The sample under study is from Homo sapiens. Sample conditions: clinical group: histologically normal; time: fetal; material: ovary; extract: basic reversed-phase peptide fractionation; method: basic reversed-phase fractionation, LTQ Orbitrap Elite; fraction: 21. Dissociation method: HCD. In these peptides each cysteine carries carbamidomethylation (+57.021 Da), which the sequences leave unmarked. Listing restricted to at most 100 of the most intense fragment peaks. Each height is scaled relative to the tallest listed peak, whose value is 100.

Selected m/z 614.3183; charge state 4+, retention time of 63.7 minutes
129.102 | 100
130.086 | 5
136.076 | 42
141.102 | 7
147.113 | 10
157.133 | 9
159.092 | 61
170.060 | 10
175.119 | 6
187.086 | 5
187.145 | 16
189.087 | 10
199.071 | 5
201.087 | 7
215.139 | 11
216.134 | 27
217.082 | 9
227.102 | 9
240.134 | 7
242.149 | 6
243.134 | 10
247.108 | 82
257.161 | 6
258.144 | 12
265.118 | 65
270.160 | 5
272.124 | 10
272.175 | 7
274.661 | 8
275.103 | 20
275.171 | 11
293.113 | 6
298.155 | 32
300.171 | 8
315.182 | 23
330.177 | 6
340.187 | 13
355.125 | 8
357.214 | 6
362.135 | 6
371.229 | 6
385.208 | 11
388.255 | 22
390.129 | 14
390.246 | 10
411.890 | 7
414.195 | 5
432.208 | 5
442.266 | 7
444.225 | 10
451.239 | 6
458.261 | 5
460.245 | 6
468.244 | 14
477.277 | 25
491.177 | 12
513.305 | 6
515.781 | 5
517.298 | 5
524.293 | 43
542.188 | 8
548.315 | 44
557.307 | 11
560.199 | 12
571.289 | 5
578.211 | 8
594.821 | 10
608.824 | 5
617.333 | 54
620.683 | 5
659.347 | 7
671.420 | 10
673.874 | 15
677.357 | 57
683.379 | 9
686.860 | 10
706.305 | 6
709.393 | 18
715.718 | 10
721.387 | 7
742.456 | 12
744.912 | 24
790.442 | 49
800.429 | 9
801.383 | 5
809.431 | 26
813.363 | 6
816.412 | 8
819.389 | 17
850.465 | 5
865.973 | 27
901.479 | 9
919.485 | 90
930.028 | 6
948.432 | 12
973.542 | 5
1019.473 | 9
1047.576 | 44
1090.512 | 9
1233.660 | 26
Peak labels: y8 (919.485), a2 (265.118), imm. W (159.092), y6 (677.357), y10(2+) (617.333), y7 (790.442), y9 (1047.576), y5 (548.315), y9(2+) (524.293), imm. Y (136.076), int SK (216.134), y15(2+) (865.973), y14(2+) (809.431), y10 (1233.660), y4 (477.277), y13(2+) (744.912), int WK (315.182), b2-H2O (275.103), y12(2+) (709.393), b7-H2O (819.389), y11(2+) (673.874), b3-H2O (390.129), b8-H2O (948.432), int KE (258.144), b4-H2O (491.177), int IEAA (385.208), int IE-CO (215.139), int IWKE (557.307), int WKE (444.225), int IE (243.134), y3 (390.246), int EAA (272.124), int TS (189.087), y14-H2O(2+) (800.429), int DT (217.082), y8-H2O (901.479), b10-H2O (1090.512), b9-H2O (1019.473), y5(2+) (274.661), int IW (300.171), b5-H2O (578.211), int KE-H2O (240.134), y10(3+) (411.890), y19(3+) (721.387), int EA (201.087), int IW-CO (272.175), int KIEA (442.266), y6-H2O (659.347), b2 (293.113), y16(2+) (930.028), y6-H2O(2+) (330.177), int KIE (371.229), b6-H2O (706.305), y8(2+) (460.245), y8-H2O(2+) (451.239), y17(2+) (973.542), int DTSK (432.208), int DT-H2O (199.071), int SKIE (458.261), y10-NH3(2+) (608.824), y9-NH3(2+) (515.781)
Sequence: EYDTSKIEAAIWKEIEASKRS, secure, 99%
Mods: none
Formula: C108H172N28O37
Precursor error: +0.1 ppm
Share of listed intensity explained: 68%
Protein match: Large ribosomal subunit protein bL19m (MRPL19, P49406)
Species: Homo sapiens
Neutral mass: 2453.244 Da
Order not shown by the fragments: E1-Y2, D3-T4, K19-S21